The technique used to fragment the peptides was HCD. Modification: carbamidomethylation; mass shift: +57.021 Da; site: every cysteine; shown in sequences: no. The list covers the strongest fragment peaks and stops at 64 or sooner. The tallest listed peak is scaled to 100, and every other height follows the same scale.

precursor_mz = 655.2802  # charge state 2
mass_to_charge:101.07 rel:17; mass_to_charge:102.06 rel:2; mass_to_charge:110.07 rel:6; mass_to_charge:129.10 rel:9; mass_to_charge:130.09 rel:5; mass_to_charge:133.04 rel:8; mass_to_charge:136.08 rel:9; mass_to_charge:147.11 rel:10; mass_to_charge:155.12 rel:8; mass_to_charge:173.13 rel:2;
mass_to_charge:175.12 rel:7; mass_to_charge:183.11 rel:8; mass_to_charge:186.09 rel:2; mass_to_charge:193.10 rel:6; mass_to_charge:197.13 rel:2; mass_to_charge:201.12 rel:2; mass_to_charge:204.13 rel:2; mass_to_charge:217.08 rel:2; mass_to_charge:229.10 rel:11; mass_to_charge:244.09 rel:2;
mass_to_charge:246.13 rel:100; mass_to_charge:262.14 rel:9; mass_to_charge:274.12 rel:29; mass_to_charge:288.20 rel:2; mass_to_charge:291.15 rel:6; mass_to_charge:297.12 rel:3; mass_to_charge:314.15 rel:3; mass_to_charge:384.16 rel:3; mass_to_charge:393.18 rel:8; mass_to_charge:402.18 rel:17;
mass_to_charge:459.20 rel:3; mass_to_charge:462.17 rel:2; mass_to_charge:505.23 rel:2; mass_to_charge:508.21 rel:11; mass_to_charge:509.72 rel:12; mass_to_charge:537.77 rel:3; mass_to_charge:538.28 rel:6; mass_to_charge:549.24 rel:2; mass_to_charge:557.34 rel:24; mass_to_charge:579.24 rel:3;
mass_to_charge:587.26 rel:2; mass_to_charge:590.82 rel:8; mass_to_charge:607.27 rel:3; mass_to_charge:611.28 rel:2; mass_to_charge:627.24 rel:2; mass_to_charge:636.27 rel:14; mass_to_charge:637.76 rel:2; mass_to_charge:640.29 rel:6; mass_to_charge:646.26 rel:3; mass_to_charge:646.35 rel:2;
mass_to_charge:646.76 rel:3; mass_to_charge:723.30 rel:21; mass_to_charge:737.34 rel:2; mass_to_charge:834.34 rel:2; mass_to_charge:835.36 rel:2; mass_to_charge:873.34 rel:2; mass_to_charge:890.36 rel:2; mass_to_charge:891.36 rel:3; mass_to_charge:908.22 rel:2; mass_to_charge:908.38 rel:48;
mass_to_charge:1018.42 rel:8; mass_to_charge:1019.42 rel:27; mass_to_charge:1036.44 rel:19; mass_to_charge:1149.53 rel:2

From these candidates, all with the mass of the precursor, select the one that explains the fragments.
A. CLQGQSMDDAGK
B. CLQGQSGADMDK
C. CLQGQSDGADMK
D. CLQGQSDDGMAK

The answer is B.

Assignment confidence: 99%
What each peak is:
- imm. Q, 101.07
- y1-H2O, 129.10
- y1-NH3, 130.09
- a1, 133.04
- y1, 147.11
- internal QG, 186.09
- internal GAD, 244.09
- a2, 246.13
- y2, 262.14
- b2, 274.12
- internal QGQ, 314.15
- y3, 393.18
- b3, 402.18
- b4, 459.20
- y4, 508.21
- y10-H2O²⁺, 509.72
- y5, 579.24
- b5, 587.26
- y6, 636.27
- parent-NH3²⁺, 646.76
- y7, 723.30
- y8-NH3, 834.34
- y9-NH3, 891.36
- y9, 908.38
- y10-H2O, 1018.42
- y10-NH3, 1019.42
- y10, 1036.44
- y11, 1149.53